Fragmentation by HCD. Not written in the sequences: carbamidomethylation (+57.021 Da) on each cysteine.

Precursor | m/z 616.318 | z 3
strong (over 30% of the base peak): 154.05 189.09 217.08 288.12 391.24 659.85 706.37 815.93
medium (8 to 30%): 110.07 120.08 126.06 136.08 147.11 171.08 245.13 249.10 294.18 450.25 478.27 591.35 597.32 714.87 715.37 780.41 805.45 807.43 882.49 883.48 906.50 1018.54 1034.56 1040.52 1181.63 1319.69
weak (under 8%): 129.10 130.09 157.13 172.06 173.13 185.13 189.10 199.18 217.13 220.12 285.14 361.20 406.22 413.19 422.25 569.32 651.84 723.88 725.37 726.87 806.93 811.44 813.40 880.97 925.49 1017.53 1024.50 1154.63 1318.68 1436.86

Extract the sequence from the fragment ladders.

The neutral mass is 1845.932 Da for the 3+ precursor at m/z 616.318.

Reading the y ions from the C-terminus, with water plus a proton (19.018) as the start:
y1 147.11: +128.09 = K
y2 294.18: +147.07 = F
y3 391.24: +97.06 = P
y4 478.27: +87.03 = S
y5 591.35: +113.08 = L/I
y6 706.37: +115.02 = D
y7 805.45: +99.08 = V
y8 906.50: +101.05 = T
y9 1034.56: +128.06 = Q
y10 1181.63: +147.07 = F
y11 1318.68: +137.05 = H
MH+ - last y ion: 528.26 = a gap of unknown composition

b series, read from the N-terminus, starting from a proton (1.007):
b2 217.08: +216.07 = maybe D + T, or E + S; order not shown
b3 288.12: +71.04 = A
b(n) 813.40: +525.28 = a gap of unknown composition

The complement of y 1318.68 lies 241.15 from b 288.12: maybe L/I + Q; order not shown

Sequence with mass gaps: [216.07]A[241.15]HFQTVDLSPFK. Each L may be isoleucine.

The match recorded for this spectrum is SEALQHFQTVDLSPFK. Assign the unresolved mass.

The gap of 216.07 is SE, calculated 216.075.
The gap of 241.15 is LQ, calculated 241.143.
Total: 1845.926 Da calculated, 1845.932 Da from the precursor.

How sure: almost certain, 99%
Fragment assignments:
imm H 110.07
imm F 120.08
y1-18 129.10
y1-17 130.09
y1 147.11
internal AL-28 157.13
internal AL 185.13
a2 189.09
b2 217.08
internal PF-28 217.13
internal PF 245.13
internal HF 285.14
b3 288.12
y2 294.18
y3 391.24
internal QHF 413.19
internal ALQH 450.25
y4 478.27
y5 591.35
y11^2 659.85
y6 706.37
y12-18^2 714.87
y12-17^2 715.37
y12^2 723.88
y13^2 780.41
y7 805.45
y14-18^2 806.93
y14-17^2 807.43
b7 813.40
y14^2 815.93
y8 906.50
y9-17 1017.53
b9-18 1024.50
y9 1034.56
y10 1181.63
y11 1318.68